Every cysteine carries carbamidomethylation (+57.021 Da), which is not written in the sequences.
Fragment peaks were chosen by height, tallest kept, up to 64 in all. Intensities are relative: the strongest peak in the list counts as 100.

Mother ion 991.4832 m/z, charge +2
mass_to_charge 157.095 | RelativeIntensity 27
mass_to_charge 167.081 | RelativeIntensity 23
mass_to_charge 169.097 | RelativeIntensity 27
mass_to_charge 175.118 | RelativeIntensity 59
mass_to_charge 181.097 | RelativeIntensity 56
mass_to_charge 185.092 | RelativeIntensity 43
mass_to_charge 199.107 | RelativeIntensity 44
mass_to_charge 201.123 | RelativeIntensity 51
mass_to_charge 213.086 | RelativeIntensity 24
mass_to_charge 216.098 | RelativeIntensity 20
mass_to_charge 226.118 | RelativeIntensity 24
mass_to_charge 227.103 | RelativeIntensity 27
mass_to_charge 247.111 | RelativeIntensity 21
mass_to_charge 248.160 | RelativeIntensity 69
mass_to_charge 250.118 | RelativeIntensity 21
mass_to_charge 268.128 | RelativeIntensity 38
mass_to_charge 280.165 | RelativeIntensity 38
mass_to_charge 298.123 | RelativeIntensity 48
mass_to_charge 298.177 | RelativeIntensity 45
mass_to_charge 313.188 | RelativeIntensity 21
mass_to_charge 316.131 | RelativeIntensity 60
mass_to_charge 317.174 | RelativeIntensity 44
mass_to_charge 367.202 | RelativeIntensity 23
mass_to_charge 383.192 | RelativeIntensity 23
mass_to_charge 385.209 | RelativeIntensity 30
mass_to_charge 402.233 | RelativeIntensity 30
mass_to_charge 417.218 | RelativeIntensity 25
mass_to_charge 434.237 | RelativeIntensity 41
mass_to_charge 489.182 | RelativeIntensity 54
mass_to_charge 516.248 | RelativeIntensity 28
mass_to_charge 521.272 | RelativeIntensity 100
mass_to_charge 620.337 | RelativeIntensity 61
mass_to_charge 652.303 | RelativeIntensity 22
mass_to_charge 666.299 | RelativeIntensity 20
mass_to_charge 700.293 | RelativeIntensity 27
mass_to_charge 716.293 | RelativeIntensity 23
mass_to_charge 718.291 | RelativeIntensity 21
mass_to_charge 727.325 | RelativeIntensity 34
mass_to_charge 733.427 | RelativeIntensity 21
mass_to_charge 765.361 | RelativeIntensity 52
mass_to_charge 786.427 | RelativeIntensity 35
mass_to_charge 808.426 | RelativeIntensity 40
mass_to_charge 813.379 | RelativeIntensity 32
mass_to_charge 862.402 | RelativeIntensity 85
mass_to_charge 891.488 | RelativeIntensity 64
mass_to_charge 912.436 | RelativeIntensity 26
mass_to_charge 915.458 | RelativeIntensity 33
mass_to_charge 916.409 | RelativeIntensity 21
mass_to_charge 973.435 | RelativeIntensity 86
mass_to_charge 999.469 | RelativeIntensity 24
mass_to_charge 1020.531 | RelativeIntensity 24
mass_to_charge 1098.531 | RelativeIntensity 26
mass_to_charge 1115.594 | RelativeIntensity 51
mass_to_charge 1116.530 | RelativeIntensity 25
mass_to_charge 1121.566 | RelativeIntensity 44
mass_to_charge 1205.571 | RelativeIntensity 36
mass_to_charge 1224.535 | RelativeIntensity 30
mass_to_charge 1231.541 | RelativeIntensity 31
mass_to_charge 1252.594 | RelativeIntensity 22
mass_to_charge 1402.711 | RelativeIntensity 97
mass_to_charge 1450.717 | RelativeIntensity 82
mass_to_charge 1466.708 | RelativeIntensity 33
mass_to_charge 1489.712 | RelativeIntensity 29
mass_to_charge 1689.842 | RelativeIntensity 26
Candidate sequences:
* MPSLSPTM[Oxidation]TEGTIVSWTK: 99%
Modifications: oxidation on M8; Elemental formula: C86H140N20O29S2; Monoisotopic mass: 1980.9537 Da; Mass error: -0.9 ppm; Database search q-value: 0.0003
Peaks accounted for: [(521.272, "y4"), (1402.711, "y13-CH4SO"), (248.160, "y2"), (891.488, "y8"), (620.337, "y5"), (316.131, "b3"), (298.123, "b3-H2O"), (298.177, "int. PSL"), (1121.566, "y10"), (434.237, "y3"), (280.165, "int. PSL-H2O"), (1466.708, "y13"), (1231.541, "b12-H2O"), (385.209, "int. PSLS"), (516.248, "b5"), (1020.531, "y9"), (733.427, "y6")]

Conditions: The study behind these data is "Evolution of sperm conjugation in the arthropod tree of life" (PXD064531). Sample conditions: organism: Cuerna striata; material: spermatostyles (pooled from several males); extract: SDS-PAGE gel slice, in-gel tryptic digest; fraction: gel slice 2. The protein sample was treated with trypsin for digestion. Measured on Orbitrap Fusion Lumos.